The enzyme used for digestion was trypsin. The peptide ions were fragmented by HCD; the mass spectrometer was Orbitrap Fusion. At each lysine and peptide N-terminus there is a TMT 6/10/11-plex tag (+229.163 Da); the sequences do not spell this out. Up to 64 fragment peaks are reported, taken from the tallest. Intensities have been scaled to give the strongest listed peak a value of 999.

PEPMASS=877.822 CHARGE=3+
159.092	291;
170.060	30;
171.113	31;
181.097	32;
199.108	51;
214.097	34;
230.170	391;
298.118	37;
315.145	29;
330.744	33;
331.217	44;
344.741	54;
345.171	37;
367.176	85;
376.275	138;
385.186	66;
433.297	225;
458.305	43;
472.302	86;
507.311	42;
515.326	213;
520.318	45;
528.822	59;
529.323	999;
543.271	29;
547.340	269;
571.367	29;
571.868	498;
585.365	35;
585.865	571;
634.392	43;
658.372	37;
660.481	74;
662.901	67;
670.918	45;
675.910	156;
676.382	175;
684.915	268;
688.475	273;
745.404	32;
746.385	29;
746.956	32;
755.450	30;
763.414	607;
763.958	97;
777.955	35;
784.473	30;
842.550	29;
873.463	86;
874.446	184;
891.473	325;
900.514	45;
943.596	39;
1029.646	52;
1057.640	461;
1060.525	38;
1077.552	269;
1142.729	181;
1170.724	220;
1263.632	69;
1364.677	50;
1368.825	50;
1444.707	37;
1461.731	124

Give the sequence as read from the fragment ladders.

The neutral mass calculated from the precursor m/z 877.822 and charge 3+ is 2630.444 Da.

y ladder, read from the C-terminal end, beginning with water plus a proton (19.018):
y1 376.275: +357.257 = K(+229.16)
y2 433.297: +57.022 = G
y3 547.340: +114.043 = N
y4 676.382: +129.042 = E
y5 763.414: +87.032 = S
y6 891.473: +128.059 = Q
y7 1077.552: +186.079 = W
y8 1263.632: +186.080 = W
y9 1364.677: +101.045 = T
y10 1461.731: +97.054 = P
Step from the last y ion to MH+: 1169.72 = a gap (residues unknown)

b series, read from the N-terminus, beginning at a proton (1.007):
b1 331.217: +330.210 = T with the terminal +229.16
b2 688.475: +357.258 = K(+229.16)
b4 842.550: +154.075 = a gap that fits G + P (order open)
b5 943.596: +101.046 = T
b6 1057.640: +114.044 = N
b7 1170.724: +113.084 = L/I
b9 1368.825: +198.101 = a gap that fits P + T (order open)

Reading, N- to C-terminus: TK[154.075 Da]TNLPTWWQSENGK (unresolved stretches are given as masses). Each L may be isoleucine.

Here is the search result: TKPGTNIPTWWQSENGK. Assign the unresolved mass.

PG accounts for the 154.075 gap (calc. 154.074).
The peptide's calculated mass is 2630.443 Da.

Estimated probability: 99%
Ions assigned: y1 (376.275), y2 (433.297), y3 (547.340), y4 (676.382), y5 (763.414), y6 (891.473), y7 (1077.552), y8 (1263.632), y9 (1364.677), y10 (1461.731), b1 (331.217), b2 (688.475), b2^2 (344.741), b4 (842.550), b5 (943.596), b5^2 (472.302), b6 (1057.640), b6^2 (529.323), b7 (1170.724), b7^2 (585.865), b8^2 (634.392), b9 (1368.825), b9^2 (684.915), b10^2 (777.955), y4-H2O (658.372), y5-H2O (745.404), y5-NH3 (746.385), y6-H2O (873.463), y6-NH3 (874.446), y7-NH3 (1060.525), y10-NH3 (1444.707), b6-H2O^2 (520.318), b9-H2O^2 (675.910), a2 (660.481), a6 (1029.646), a7 (1142.729), internal-PT-CO (171.113), internal-PT-H2O (181.097), internal-PT (199.108), internal-WQ (315.145), internal-PTW-H2O (367.176), internal-PTW (385.186), immonium W (159.092), tag ion (230.170)